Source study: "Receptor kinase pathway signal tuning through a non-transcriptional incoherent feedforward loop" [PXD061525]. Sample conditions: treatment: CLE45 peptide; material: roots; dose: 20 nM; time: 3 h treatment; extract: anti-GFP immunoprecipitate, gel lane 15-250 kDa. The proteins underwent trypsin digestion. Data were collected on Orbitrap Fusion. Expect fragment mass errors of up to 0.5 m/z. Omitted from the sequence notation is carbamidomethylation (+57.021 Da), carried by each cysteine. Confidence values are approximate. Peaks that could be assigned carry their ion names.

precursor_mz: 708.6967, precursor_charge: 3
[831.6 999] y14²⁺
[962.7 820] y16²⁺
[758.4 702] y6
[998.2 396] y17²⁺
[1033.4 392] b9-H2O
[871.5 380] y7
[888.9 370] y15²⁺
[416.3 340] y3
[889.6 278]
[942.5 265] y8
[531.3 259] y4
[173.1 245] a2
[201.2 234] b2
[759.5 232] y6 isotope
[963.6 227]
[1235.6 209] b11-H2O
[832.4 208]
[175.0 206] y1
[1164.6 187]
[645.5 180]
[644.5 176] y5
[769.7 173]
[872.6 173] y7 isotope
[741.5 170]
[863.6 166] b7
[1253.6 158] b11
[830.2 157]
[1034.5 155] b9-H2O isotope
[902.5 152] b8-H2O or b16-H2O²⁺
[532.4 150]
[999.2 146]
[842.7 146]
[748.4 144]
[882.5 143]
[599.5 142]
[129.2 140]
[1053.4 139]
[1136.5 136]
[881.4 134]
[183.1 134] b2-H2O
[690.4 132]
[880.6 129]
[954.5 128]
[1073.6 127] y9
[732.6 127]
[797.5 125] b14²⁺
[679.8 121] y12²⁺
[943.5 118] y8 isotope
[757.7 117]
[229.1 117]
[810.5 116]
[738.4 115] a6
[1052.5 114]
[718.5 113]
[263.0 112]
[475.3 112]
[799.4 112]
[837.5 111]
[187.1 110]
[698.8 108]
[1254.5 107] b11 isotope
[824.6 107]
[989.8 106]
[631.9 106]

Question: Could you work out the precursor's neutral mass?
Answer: 2123.068 Da, obtained as 3 × (m/z − 1.00728).

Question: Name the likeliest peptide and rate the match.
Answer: EAFDFRPGMMAINLDLKR
Est. probability: 99%

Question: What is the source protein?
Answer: S-adenosylmethionine synthase 3 (METK3, Q9SJL8), residues 339 to 356.

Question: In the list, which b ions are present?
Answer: b2, b7, b11 and b14.

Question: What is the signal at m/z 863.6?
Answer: The annotation at m/z 863.6 is b7, which stands for the first 7 residues (EAFDFRP), charge 1+.